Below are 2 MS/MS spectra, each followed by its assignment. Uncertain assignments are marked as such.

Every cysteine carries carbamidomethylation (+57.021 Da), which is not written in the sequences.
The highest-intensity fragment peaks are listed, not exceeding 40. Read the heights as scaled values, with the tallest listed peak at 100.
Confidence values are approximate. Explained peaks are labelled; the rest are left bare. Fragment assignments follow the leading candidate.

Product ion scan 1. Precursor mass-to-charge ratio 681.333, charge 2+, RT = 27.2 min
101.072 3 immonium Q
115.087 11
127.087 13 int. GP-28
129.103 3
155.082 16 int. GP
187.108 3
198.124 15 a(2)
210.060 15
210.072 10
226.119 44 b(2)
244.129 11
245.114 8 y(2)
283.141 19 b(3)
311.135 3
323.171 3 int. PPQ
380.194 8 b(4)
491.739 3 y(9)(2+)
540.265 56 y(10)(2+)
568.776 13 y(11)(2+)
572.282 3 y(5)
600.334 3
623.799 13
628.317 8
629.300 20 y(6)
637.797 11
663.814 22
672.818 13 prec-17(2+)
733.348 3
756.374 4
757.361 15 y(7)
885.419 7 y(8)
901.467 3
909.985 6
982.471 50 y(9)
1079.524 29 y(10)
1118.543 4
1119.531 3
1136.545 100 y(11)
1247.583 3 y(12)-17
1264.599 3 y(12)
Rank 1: PQGPPQQGGNRPQ[Deamidated], probability 60% / PQGPPQQGGN[Deamidated]RPQ, probability 35%
From protein: Basic salivary proline-rich protein 1 (PRB1, P04280)

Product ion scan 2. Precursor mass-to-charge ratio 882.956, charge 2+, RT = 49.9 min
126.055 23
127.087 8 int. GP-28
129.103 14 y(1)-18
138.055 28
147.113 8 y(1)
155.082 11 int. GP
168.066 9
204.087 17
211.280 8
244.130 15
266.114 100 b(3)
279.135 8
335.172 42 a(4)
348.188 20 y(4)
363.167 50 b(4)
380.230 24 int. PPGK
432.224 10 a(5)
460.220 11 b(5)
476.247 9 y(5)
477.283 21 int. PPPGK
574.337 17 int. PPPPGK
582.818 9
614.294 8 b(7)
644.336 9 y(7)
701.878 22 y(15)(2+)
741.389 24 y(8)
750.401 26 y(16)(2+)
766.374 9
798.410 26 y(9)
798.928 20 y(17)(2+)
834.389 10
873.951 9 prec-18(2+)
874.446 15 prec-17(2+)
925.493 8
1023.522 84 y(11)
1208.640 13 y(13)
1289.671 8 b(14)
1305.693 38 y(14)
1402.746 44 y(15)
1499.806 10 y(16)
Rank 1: [Gln->pyro-Glu]-QGPPPPGKPQGPPAQGGSK, probability 99%
Formula: C78H121N23O24; Cleavages seen: 13 of 18; From protein: Basic salivary proline-rich protein 1 (PRB1, P04280); Residues whose order the peaks leave open: Q1-G2, P9-Q10, P13-A14, G16-S18

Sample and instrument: Species: Homo sapiens. Sample details: material: stimulated saliva; extract: LysC and trypsin digest; method: nano-LC C18 reversed phase, Q Exactive HF, top12 DDA HCD. Which fragmentation method? HCD.